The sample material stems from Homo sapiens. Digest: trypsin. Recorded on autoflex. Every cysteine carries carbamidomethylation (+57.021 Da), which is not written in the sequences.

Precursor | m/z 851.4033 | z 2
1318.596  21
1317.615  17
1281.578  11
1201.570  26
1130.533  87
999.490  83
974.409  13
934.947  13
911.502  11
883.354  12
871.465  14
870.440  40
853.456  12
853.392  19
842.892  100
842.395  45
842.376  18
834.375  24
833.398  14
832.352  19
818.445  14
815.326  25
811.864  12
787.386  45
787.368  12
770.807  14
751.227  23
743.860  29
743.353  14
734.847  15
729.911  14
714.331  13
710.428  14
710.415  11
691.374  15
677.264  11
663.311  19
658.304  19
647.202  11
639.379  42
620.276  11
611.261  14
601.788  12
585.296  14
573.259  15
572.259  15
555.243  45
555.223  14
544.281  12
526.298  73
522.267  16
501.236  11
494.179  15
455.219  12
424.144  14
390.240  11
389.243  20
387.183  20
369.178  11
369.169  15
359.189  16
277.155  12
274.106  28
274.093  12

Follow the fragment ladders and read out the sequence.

The precursor ion at m/z 851.4033 carries charge 2+, so its neutral mass is 1700.792 Da.

Series: y; read from: C-terminus; start: water plus a proton (19.018):
y 389.243: +370.225 = a gap, left open
y 526.298: +137.055 = H
y 639.379: +113.081 = L/I
y 710.415: +71.036 = A
y 870.440: +160.025 = C(+57.02)
y 999.490: +129.050 = E
y 1130.533: +131.043 = M
y 1201.570: +71.037 = A
MH+ exceeds the last y ion by 500.23, corresponding to a gap, left open

Take a proton (1.007) as the start and read the b series from the N-terminus:
b 274.106: +273.099 = maybe C(+57.02) + L/I, or S + W; order not shown
b 387.183: +113.077 = L/I
b 501.236: +114.053 = N
b 572.259: +71.023 = A
b 832.352: +260.093 = maybe E + M; order not shown

Putting the steps together: [273.099 Da]LNAMECALH[370.225 Da]. This is not a full sequence. L is written for L/I.

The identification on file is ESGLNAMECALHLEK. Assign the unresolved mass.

- ESG: calculated 273.096, observed 273.099
- LEK: calculated 370.222, observed 370.225
The whole peptide comes to 1700.786 Da, against 1700.792 measured.

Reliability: firm
Matched peaks:
274.106 b3
359.189 a4
369.178 b4-H2O
387.183 b4
389.243 y3
501.236 b5
526.298 y4
555.243 b6-NH3
572.259 b6
639.379 y5
658.304 y11++
710.415 y6
734.847 y13-NH3++
743.353 y13++
815.326 b8-NH3
832.352 b8
842.395 precursor-H2O++
842.892 precursor-NH3++
870.440 y7
999.490 y8
1130.533 y9
1201.570 y10